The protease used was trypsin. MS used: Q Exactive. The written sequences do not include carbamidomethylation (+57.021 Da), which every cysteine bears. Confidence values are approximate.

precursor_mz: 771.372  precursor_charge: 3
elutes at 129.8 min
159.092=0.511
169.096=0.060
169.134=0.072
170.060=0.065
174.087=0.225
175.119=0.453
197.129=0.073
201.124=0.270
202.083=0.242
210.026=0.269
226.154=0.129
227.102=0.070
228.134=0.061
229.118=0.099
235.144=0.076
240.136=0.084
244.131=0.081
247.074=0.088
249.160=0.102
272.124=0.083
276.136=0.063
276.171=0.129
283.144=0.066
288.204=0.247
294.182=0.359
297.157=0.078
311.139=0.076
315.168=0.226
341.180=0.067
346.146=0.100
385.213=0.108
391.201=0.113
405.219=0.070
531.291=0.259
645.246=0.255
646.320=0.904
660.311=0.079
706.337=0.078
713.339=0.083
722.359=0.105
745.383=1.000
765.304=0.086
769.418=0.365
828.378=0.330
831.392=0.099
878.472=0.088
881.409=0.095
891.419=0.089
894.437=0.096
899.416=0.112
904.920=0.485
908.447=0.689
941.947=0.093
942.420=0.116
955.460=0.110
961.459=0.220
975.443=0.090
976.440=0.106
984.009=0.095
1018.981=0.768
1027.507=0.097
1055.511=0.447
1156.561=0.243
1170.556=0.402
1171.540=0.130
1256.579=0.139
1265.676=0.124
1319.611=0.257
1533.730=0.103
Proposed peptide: FKDIFQDVYEKEFEAEFK
P(correct): 0.90
Also possible: none found
Matched intensity: 26%
Cleavages seen: 12 of 17
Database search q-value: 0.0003
Observed mass: 2311.094 Da
Order not fixed by the main ion series: E12-E16, F17-K18
Peaks accounted for:
  244.131 b_4-NH3^2
  276.171 b_2
  294.182 y_2
  391.201 b_3
  405.219 y_3-H2O
  660.311 y_10^2
  722.359 y_17^3
  831.392 y_13^2
  881.409 y_7-H2O
  894.437 b_7
  899.416 y_7
  904.920 y_14^2
  961.459 y_15^2
  1018.981 y_16^2
  1027.507 y_8
  1156.561 b_9
  1319.611 y_10
  1533.730 y_12
Likely co-fragmented peptide: NSLNPKDWWDFYVDNEIR, charge 3, m/z 771.03; its peaks: y_1 175.119, b_2 202.083, y_2 288.204, b_3 315.168, y_4 531.291, y_5 646.320, y_6 745.383, y_7 908.447, b_8 955.460, y_8 1055.511, b_10 1256.579